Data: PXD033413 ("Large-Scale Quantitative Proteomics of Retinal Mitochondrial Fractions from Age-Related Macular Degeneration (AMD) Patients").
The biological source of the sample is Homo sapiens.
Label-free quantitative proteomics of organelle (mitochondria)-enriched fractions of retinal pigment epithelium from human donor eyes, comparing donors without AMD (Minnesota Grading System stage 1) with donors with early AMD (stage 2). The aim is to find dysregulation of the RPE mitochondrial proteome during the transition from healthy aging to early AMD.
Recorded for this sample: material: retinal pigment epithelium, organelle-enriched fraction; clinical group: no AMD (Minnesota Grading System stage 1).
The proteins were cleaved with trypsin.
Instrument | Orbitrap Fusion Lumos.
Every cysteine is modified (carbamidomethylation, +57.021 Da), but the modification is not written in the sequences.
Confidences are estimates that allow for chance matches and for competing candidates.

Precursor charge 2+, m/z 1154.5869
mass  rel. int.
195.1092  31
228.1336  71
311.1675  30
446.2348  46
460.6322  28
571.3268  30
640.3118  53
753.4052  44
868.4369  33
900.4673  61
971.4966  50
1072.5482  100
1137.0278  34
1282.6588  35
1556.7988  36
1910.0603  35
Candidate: LNITFYENQITAFLGHNGAGK (0.90)
Molecular formula: C105H158N28O31 | Theoretical neutral mass: 2307.1648 Da | Bonds covered: 8 of 20 | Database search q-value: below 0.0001 | Taxon: Homo sapiens | Neutral mass: 2307.159 Da | Stretches of unproven order: L1-N2, I3-Y6, E7-I10, G15-H16, N17-K21
Annotation: 228.13 = b2+, 446.23 = y5+, 571.33 = b5-H2O+, 640.31 = y7+, 753.41 = y8+, 900.47 = y9+, 971.50 = y10+, 1072.55 = y11+, 1556.80 = y15+